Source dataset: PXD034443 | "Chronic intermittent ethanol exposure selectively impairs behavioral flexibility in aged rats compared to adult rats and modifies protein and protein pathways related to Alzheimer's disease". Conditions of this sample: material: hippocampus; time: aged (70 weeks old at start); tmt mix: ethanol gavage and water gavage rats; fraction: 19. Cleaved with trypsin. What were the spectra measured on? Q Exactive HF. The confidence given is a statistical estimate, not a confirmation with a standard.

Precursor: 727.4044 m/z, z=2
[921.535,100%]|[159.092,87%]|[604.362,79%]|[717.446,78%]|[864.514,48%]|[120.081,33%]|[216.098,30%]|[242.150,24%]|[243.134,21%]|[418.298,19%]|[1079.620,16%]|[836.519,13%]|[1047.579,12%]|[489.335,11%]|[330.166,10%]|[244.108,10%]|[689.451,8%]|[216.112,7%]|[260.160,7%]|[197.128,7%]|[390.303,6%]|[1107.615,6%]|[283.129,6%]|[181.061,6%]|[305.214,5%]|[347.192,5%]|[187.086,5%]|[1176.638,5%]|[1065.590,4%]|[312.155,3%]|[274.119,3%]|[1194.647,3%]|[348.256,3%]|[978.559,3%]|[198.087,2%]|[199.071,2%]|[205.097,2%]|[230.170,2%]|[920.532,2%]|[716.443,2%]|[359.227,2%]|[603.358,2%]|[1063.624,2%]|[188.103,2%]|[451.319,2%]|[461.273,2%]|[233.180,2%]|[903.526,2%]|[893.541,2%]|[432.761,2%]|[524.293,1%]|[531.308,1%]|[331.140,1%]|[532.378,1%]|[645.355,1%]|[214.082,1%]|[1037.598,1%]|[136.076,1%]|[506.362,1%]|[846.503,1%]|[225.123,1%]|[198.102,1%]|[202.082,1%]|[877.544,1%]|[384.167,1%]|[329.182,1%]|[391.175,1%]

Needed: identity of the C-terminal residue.
Leucine or isoleucine (L/I).

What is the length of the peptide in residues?
10 amino acid residues.

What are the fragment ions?
260.160 is y2 +QL | 347.192 is y3 +S | 418.298 is b1 +(+304.21)-L | 489.335 is b2 +A | 604.362 is b3 +D | 717.446 is b4 +L | 864.514 is b5 +F | 921.535 is b6 +G | 1107.615 is b7 +W | 1194.647 is b8 +S | 242.150 is y2-H2O | 243.134 is y2-NH3 | 329.182 is y3-H2O | 330.166 is y3-NH3 | 846.503 is b5-H2O | 903.526 is b6-H2O | 1176.638 is b8-H2O | 390.303 is a1 | 689.451 is a4 | 836.519 is a5 | 893.541 is a6 | 1079.620 is a7 | 188.103 is int SQ-CO | 198.087 is int SQ-H2O | 205.097 is int FG | 216.098 is int SQ | 216.112 is int GW-CO | 244.108 is int GW | 274.119 is int WS | 331.140 is int GWS | 391.175 is int FGW | 120.081 is Imm-F | 159.092 is Imm-W | 305.214 is whole tag

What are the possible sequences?
(+304.21)-LADLFGWSQL (high)

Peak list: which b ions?
b1, b2, b3, b4, b5, b6, b7 and b8.

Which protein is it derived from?
Alpha-adducin (Add1, Q63028), residues 155 to 164.

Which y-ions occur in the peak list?
y2 and y3.